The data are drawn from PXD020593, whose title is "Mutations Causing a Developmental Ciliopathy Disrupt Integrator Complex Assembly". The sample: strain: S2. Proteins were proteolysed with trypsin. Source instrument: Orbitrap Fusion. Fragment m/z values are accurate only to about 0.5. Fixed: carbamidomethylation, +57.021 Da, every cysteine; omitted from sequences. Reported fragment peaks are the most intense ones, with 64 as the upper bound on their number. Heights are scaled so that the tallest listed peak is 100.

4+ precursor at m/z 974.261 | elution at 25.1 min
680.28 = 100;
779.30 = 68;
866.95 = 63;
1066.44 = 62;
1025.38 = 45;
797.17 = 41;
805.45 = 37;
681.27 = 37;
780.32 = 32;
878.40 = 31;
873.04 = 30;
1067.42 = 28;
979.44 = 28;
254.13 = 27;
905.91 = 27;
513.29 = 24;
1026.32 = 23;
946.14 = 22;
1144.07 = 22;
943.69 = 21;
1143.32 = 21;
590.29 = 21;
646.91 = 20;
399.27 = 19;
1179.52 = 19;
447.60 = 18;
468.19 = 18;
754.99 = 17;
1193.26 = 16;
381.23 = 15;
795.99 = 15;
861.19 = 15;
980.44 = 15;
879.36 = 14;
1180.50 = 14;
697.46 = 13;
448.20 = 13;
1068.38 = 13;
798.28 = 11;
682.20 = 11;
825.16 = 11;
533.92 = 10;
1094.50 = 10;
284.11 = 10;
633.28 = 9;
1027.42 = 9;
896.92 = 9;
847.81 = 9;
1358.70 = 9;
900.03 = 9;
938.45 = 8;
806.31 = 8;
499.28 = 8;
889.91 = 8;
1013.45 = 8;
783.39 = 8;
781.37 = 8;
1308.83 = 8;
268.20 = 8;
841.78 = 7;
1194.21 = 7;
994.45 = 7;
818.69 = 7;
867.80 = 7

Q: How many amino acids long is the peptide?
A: Residues: 37.

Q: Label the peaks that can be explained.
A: 254.13 b2; 284.11 y2; 381.23 y3; 399.27 b6++; 447.60 b7++; 468.19 y4; 513.29 b8++; 533.92 y10++; 590.29 b10++ or y11++; 646.91 b11++; 680.28 y6; 681.27 y6 isotope; 697.46 b12++; 754.99 b13++; 779.30 y7; 780.32 y7 isotope; 797.17 b6; 798.28 b6 isotope; 805.45 b14++; 873.04 b25+++; 878.40 y8; 879.36 y8 isotope; 889.91 y18++; 905.91 y27+++ or b26+++; 938.45 y19++; 943.69 b27+++; 946.14 b17++; 979.44 y9; 980.44 y9 isotope; 1025.38 b8; 1026.32 b8 isotope; 1066.44 y10; 1067.42 y10 isotope; 1094.50 y22++ or b20++; 1144.07 b21++; 1179.52 y11; 1180.50 y11 isotope; 1193.26 b22++; 1308.83 b25++

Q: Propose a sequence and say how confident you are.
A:
1) RPHDYQPMPGITDTPAIKPAVVSSGVISTVVPDSPHK [99%]

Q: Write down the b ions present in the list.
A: b2, b6, b7, b8, b11, b12, b13, b14, b17, b21, b22, b25 and b27.

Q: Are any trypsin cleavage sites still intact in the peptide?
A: Missed sites: 0.

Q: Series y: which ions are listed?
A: y2, y3, y4, y6, y7, y8, y9, y10, y11, y18 and y19.